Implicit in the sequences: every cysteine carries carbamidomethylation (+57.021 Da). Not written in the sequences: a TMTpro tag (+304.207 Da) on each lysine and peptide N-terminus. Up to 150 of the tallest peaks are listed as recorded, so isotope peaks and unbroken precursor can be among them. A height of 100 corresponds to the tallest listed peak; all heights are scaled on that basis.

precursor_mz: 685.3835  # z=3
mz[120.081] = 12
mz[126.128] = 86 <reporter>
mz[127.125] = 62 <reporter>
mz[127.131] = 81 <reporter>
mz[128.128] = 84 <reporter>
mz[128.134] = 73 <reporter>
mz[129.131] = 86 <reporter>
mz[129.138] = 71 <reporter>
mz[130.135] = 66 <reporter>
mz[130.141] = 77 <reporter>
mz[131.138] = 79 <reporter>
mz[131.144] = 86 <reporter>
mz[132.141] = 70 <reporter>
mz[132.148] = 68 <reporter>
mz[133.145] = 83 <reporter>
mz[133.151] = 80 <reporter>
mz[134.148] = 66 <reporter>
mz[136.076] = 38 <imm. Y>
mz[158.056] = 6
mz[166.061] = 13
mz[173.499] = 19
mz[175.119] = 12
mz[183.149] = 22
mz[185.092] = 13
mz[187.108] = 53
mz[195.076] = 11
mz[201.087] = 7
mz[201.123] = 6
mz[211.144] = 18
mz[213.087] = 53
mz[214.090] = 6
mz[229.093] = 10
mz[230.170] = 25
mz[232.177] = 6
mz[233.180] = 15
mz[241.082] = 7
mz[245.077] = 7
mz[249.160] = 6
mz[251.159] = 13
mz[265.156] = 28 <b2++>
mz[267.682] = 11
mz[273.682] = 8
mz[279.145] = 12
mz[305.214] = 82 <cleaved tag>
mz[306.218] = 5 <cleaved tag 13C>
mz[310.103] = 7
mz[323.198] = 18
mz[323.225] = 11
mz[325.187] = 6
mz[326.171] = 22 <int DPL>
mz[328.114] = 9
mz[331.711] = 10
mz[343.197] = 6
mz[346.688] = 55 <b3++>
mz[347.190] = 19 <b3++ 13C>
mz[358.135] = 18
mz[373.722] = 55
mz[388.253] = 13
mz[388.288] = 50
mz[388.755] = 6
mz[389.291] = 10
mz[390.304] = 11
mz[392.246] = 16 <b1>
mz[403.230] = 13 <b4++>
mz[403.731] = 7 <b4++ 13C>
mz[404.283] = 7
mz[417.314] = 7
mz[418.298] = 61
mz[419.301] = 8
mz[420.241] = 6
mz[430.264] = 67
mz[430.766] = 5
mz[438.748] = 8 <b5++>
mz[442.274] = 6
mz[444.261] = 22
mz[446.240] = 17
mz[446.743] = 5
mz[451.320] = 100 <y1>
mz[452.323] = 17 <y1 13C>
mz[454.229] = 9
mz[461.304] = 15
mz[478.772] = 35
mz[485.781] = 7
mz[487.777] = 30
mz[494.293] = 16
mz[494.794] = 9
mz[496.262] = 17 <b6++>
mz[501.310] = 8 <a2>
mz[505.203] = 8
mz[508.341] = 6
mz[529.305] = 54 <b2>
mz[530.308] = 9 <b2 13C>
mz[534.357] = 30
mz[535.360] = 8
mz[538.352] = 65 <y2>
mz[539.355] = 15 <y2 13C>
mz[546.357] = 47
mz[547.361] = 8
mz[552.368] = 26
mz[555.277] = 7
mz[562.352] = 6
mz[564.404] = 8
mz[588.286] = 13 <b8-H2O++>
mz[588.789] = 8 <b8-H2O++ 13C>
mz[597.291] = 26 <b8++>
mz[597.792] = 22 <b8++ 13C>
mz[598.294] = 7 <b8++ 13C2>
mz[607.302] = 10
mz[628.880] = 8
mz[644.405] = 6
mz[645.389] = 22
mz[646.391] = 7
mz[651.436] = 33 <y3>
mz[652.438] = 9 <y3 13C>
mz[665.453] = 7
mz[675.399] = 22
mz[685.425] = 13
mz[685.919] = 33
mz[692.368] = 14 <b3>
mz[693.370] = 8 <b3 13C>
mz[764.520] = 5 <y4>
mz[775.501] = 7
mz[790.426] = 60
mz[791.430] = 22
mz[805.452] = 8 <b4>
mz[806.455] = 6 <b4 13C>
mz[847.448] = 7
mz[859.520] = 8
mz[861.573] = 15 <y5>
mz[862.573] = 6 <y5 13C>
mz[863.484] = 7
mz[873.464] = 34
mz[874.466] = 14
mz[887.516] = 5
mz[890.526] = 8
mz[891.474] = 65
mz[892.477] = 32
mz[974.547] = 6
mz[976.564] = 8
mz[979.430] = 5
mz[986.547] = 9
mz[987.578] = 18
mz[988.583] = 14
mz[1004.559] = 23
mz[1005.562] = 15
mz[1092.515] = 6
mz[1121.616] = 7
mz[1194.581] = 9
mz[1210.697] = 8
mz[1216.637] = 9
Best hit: SHYLADSDPLISK (confident, 99%)
PTMs: only the fixed ones; Elemental formula: C80[13C]14H150N18[15N]4O28; Order taken from the database: S7-D8

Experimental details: The sample is from Rattus norvegicus. The sample: material: whole brain. Peptides were generated by digestion with trypsin. Fragment spectra were generated by HCD and measured on Orbitrap Fusion.